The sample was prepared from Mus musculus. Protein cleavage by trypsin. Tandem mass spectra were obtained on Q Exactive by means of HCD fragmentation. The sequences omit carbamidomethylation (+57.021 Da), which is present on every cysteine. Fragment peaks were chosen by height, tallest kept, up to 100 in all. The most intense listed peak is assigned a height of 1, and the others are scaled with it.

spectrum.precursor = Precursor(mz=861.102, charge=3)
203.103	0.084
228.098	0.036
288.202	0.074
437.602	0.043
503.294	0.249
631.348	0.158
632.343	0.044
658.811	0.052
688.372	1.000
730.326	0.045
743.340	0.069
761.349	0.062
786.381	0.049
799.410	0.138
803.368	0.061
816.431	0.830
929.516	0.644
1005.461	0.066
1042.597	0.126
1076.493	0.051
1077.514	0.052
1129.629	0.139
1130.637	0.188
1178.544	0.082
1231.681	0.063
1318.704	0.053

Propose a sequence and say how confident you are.
TTSCEK(gg)LAATSSTSLLQGQSQIR - 99%

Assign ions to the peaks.
b(2)+ (203.103), y(2)+ (288.202), y(4)+ (503.294), y(5)+ (631.348), y(6)+ (688.372), b(14)-H2O++ (761.349), y(7)-NH3+ (799.410), y(7)+ (816.431), y(8)+ (929.516), b(8)+ (1005.461), y(9)+ (1042.597), b(9)+ (1076.493), y(10)+ (1129.629), y(10)+ 13C (1130.637)

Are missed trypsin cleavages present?
The peptide contains none.